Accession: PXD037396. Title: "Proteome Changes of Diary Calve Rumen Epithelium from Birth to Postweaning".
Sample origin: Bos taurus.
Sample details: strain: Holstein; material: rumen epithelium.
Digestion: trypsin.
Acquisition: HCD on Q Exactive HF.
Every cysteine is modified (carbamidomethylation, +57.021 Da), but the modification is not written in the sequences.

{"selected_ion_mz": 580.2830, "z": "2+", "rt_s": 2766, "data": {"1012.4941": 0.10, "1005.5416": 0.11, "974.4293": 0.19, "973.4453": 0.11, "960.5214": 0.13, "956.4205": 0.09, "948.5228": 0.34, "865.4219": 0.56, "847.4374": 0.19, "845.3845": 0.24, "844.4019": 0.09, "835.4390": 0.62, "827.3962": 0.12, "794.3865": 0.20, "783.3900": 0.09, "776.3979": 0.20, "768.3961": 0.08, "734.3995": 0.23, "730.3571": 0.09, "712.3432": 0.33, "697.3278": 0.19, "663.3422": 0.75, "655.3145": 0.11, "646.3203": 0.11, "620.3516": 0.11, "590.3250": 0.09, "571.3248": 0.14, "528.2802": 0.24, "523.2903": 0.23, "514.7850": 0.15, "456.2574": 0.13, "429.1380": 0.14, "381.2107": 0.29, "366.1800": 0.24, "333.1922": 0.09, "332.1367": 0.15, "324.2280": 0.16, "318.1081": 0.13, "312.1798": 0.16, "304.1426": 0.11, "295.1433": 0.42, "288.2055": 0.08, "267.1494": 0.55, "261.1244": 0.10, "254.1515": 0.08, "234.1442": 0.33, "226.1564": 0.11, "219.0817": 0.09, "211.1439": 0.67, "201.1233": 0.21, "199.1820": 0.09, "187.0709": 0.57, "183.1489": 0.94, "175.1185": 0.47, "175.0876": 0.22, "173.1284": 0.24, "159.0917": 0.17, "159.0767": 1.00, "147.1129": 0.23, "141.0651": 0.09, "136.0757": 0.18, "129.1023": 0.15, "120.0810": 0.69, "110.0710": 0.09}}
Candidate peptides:
  FFAMPYVER	very high
Modifications: none; Calculated mass: 1158.5532 Da; Error: -1.5 ppm; Share of listed intensity explained: 27%; Protein match: Large ribosomal subunit protein uL29m (MRPL47, Q08DT6); Residues: 201-209; Species: Bos taurus; Measured neutral mass: 1158.551 Da
Peak assignments: 175.1185 (y1); 663.3422 (y5); 794.3865 (y6); 865.4219 (y7); 1012.4941 (y8); 295.1433 (b2); 366.1800 (b3); 646.3203 (y5-NH3); 267.1494 (a2); 120.0810 (Imm-F); 136.0757 (Imm-Y)
Likely interfering peptide: SLLAWQSLSR (2+, m/z 580.83): 201.1233 (b2); 571.3248 (b5); 590.3250 (y5); 776.3979 (y6); 847.4374 (y7); 960.5214 (y8)